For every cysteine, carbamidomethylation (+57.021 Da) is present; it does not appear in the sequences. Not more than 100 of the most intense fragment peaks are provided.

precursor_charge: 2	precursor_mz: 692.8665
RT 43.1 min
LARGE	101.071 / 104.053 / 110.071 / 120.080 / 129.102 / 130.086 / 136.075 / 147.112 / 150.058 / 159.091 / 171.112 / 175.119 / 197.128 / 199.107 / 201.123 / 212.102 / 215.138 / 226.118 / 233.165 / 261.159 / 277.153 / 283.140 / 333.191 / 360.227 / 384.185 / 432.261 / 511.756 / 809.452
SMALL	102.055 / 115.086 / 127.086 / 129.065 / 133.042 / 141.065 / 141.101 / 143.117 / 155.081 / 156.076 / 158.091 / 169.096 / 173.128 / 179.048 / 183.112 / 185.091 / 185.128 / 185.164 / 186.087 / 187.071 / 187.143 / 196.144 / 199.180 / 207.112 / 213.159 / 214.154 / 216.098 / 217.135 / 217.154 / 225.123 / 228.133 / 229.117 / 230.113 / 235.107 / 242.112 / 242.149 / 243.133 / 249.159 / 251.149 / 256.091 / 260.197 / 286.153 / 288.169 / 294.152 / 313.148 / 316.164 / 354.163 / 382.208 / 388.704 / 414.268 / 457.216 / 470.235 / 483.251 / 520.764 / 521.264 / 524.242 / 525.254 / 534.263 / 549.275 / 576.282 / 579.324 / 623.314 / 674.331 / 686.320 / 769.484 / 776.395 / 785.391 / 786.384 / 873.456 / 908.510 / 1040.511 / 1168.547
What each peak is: 217.154 y2 +VV, 199.107 b2 +TP, 313.148 b3 +N, 384.185 b4 +A, 483.251 b5 +V, 776.395 b8 +VGH, 388.704 b8^2, 470.235 b9^2 +Y, 1040.511 b10 +T, 520.764 b10^2, 785.391 y7-H2O, 786.384 y7-NH3, 511.756 b10-H2O^2, 576.282 b11-NH3^2, 171.112 a2, 283.140 PNA internal, 294.152 VGH internal, 382.208 PNAV internal, 457.216 VGHY internal, 101.071 immonium Q, 110.071 immonium H, 136.075 immonium Y, 521.264 b10^2+i
Assignment: TPNAVVGHYTQVV
Posterior probability: 0.99
Elemental formula: C62H97N17O19
Calculated mass: 1383.7147 Da
Matched intensity: 26%
Bonds covered: 8 of 12
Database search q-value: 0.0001
From protein: Cysteine-rich secretory protein 3 (CRISP3, P54108)
Order not shown by the fragments: T1-P2, V6-H8

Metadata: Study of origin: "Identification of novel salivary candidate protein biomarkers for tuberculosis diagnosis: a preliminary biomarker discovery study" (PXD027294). The sample material stems from Homo sapiens. Conditions of this sample: material: saliva. Proteins were cut into peptides with trypsin. The mass spectrometer used was Q Exactive, with HCD as the fragmentation method.